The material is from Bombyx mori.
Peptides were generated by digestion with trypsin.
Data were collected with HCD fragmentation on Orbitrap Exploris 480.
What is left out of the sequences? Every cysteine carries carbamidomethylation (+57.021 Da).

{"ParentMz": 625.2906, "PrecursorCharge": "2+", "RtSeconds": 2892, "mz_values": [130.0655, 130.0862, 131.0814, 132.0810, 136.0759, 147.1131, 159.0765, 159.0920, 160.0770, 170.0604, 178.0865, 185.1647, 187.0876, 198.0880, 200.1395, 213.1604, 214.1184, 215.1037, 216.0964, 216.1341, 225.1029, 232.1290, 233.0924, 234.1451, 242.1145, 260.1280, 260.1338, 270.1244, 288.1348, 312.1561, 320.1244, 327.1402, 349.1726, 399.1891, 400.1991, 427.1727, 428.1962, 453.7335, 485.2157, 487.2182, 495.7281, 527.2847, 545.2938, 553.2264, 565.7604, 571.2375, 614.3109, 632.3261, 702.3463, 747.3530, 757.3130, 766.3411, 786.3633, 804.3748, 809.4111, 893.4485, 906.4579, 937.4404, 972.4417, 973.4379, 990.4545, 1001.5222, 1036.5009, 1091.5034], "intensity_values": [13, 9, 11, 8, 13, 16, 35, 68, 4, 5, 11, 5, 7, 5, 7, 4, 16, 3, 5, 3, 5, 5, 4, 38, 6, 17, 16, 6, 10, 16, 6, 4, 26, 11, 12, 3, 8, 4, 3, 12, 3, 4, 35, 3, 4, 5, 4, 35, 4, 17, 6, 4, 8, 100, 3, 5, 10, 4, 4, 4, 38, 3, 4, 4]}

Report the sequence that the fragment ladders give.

Neutral precursor mass: 1248.567 Da, from m/z 625.2906 at charge 2+.

From the C-terminus, the y series, with water plus one proton (19.018) as its origin:
y1 147.1131: +128.0953 = K
y2 234.1451: +87.0320 = S
y3 349.1726: +115.0275 = D
y5 545.2938: +196.1212 = a mass that would fit P + V
y6 632.3261: +87.0323 = S
y7 747.3530: +115.0269 = D
y8 804.3748: +57.0218 = G
y9 990.4545: +186.0797 = W
y10 1091.5034: +101.0489 = T
Delta (MH+ - last y): 158.07 = a mass that would fit A + S, or G + T

For the b series, read from the N-terminus and start from a proton (1.007):
b2 159.0765: +158.0692 = a mass that would fit A + S, or G + T
b3 260.1280: +101.0515 = T

The steps fix {158.0692}TWGDS{196.1212}DSK, where a mass stands for residues that they leave open.

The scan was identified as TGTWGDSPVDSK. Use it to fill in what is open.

- TG: calculated 158.069, observed 158.0692
- PV: calculated 196.121, observed 196.1212
The whole peptide comes to 1248.562 Da, against 1248.567 measured.

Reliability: 99%
Peaks accounted for: 804.3748: y8, 159.0920: imm(W), 234.1451: y2, 990.4545: y9, 632.3261: y6, 159.0765: b2, 545.2938: y5, 349.1726: y3, 747.3530: y7, 260.1280: b3, 147.1131: y1, 312.1561: int PVD, 487.2182: y9-NH3++, 131.0814: a2, 399.1891: int DSPV, 288.1348: int TW, 130.0862: y1-NH3, 428.1962: b4-H2O, 786.3633: y8-H2O, 242.1145: b3-H2O, 270.1244: int TW-H2O, 232.1290: a3, 614.3109: y6-H2O, 527.2847: y5-H2O, 1091.5034: y10, 565.7604: y11-H2O++, 973.4379: y9-H2O 13C, 972.4417: y9-H2O, 216.1341: y2-H2O, 215.1037: int VD, 485.2157: b5-H2O, 495.7281: y9++